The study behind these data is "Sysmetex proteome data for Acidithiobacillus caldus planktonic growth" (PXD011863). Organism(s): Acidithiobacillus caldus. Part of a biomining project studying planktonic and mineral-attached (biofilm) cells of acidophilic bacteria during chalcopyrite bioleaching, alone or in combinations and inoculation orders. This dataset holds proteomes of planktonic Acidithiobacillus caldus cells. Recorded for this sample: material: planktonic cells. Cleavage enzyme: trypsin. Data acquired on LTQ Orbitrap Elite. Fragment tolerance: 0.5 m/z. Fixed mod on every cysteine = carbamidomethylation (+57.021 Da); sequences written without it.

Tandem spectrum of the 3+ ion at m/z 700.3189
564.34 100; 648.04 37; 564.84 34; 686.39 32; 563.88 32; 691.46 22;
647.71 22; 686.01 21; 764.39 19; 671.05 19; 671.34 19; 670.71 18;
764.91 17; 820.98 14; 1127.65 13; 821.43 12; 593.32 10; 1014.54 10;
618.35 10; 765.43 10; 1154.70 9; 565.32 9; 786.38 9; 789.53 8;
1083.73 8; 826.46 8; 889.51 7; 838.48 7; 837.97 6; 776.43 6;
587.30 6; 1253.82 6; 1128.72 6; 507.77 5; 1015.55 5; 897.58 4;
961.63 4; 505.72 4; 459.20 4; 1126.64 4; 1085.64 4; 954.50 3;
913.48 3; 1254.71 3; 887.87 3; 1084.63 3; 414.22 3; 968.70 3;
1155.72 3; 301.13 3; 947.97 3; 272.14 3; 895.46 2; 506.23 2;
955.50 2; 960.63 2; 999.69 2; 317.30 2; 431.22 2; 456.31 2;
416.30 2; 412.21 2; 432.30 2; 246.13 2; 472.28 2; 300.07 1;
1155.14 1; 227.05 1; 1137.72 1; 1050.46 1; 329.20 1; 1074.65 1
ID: [+43.0058]-DYHLVDSVITHRGDNEDA
P(correct): 0.80
Neutral mass: 2097.935 Da
Peaks accounted for: y7+ 776.43; y8+ 913.48; y9+ 1014.54; y9++ 507.77; y10+ 1127.65; y10++ 564.34; y14++ 764.39; y15++ 820.98; y16++ 889.51; y17+++ 648.04; b3+ 459.20; b5+ 671.34; b6+ 786.38; b9+ 1085.64; b14++ 826.46; b16++ 947.97; b17+++ 670.71; y8-H2O+ 895.46; b8-H2O+ 954.50; y16+++ or b10++ 593.32; b8-H2O+ isotope 955.50; y9+ isotope 1015.55; y10+ isotope 1128.72